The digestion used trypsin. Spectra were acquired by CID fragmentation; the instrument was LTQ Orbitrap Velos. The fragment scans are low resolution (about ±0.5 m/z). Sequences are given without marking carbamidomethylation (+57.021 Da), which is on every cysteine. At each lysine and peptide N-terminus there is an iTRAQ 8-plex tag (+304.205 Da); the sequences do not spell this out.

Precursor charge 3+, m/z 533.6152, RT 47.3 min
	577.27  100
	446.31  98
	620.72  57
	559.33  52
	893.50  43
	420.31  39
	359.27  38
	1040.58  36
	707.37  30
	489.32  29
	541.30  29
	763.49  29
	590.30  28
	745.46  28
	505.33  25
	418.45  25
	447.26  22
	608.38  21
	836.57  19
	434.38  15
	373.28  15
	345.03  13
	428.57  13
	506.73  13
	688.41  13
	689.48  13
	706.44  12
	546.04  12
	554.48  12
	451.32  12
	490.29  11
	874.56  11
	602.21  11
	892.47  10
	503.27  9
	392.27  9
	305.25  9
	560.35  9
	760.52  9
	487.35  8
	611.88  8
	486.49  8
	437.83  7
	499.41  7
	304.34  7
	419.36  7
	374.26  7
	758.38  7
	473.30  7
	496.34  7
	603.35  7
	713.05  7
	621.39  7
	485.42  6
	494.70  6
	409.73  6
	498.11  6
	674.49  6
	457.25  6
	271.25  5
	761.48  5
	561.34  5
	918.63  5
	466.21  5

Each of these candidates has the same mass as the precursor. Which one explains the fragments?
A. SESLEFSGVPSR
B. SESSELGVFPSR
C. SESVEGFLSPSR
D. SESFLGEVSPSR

C
Count the b and y ions that match: 5 for A, 5 for B, 13 for C and 6 for D.

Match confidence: near certain, 99%
Explained peaks: y3+ 359.27, y7-H2O++ 373.28, b1+ 392.27, y8-H2O++ 437.83, y4+ 446.31, y9-H2O++ 487.35, y9++ 496.34, b2-H2O+ 503.27, y5+ 559.33, y5+ M+1 560.35, b8++ 577.27, b3-H2O+ 590.30, b3+ 608.38, b9-H2O++ 611.88, b9++ 620.72, y6-H2O+ 688.41, y6+ 706.44, b4+ 707.37, b11++ 713.05, y7-H2O+ 745.46, y7+ 763.49, b5+ 836.57, y8+ 892.47, b6+ 893.50, b7+ 1040.58